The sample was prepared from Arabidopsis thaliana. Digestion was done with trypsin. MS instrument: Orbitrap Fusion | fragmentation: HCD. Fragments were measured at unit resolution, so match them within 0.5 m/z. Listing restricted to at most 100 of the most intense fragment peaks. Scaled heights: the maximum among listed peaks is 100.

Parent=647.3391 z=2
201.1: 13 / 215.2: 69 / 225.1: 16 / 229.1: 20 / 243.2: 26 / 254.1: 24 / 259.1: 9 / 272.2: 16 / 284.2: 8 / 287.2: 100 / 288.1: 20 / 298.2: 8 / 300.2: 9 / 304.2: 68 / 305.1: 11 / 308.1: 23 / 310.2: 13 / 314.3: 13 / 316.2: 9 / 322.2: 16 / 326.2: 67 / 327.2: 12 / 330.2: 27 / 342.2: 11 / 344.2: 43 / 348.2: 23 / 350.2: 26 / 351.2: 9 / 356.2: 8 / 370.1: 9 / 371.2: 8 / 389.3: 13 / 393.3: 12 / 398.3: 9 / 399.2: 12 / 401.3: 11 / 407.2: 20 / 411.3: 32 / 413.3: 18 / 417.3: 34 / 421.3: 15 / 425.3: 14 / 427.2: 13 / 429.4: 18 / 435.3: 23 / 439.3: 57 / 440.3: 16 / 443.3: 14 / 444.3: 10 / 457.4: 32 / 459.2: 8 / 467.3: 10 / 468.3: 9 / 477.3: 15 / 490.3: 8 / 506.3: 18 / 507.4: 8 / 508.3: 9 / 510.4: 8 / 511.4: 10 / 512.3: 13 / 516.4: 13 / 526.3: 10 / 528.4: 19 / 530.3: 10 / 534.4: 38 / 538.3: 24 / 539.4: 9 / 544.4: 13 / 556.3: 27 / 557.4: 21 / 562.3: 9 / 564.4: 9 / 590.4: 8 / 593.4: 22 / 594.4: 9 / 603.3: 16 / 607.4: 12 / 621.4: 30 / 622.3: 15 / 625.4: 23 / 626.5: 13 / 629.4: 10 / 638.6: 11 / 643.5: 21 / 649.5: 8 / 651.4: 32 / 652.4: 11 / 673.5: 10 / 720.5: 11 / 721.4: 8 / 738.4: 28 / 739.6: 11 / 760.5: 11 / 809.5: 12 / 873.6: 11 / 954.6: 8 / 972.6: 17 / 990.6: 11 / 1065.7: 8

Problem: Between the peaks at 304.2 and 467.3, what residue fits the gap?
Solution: Difference 163.1, in line with tyrosine (Y) (residue mass 163.1).

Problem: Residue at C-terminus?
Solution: It is valine (V).

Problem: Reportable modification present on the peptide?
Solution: Negative.

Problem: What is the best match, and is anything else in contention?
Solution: ELTLVSPSYWV
How sure: very high, 99%
Lower-ranked matches: none

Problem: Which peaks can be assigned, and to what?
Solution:
215.2,a(2)
243.2,b(2)
304.2,y(2)
316.2,a(3)
326.2,b(3)-H2O
344.2,b(3)
439.3,b(4)-H2O
440.3,b(4)-H2O isotope
457.4,b(4)
467.3,y(3)
538.3,b(5)-H2O
539.4,b(5)-H2O isotope
556.3,b(5)
625.4,b(6)-H2O
638.6,parent-H2O^2+
643.5,b(6)
651.4,y(5)
652.4,y(5) isotope
738.4,y(6)
990.6,b(9)

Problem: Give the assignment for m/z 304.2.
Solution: Assignment for m/z 304.2: y(2), i.e. the last 2 residues (WV), charge 1+.

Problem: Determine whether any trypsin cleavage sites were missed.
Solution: Zero missed sites.

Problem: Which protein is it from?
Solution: ATP-dependent RNA helicase DEAH11, chloroplastic (At4g01020, P0CE10), residues 834 to 844 (not unique: other genes encoding it, 6).